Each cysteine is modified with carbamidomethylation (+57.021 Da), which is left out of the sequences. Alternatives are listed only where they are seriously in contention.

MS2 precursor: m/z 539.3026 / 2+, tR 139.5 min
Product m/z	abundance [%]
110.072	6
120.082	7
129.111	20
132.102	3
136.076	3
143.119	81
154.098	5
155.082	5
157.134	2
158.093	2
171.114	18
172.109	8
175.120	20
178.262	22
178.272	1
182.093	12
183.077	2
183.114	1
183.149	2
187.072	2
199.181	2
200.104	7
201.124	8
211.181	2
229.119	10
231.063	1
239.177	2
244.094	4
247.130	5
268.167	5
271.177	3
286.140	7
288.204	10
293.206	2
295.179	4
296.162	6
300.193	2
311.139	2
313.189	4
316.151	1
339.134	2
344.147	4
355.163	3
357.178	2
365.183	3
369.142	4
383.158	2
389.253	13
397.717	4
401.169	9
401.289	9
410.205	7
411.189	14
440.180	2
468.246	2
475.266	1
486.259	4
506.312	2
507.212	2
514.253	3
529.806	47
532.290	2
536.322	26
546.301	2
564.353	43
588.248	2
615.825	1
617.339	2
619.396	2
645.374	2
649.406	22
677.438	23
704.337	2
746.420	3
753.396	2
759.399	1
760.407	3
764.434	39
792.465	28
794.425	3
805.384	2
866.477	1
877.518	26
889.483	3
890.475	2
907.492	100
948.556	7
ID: GIDDIYLLR [99%]
PTMs: none | Monoisotopic mass: 1076.5866 Da | Taxon: Rhizobium etli
Explained peaks:
175.120	y_1
288.204	y_2
401.289	y_3
564.353	y_4
677.438	y_5
792.465	y_6
907.492	y_7
171.114	b_2
286.140	b_3
401.169	b_4
514.253	b_5
158.093	y_1-NH3
271.177	y_2-NH3
889.483	y_7-H2O
383.158	b_4-H2O
143.119	a_2
486.259	a_5
201.124	int(ID-CO)
229.119	int(ID)
231.063	int(DD)
344.147	int(IDD)
507.212	int(DDIY)
136.076	immonium Y
Probable second peptide in the scan: QAIDLFTLR (2+, m/z 538.81): b_2 200.104, b_3 313.189, y_3 389.253, y_4 536.322, y_5 649.406, y_6 764.434, y_7 877.518, y_8 948.556

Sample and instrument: Organism: Rhizobium etli CFN 42. Digestion protease: trypsin. Instrument: LTQ; fragmentation: HCD.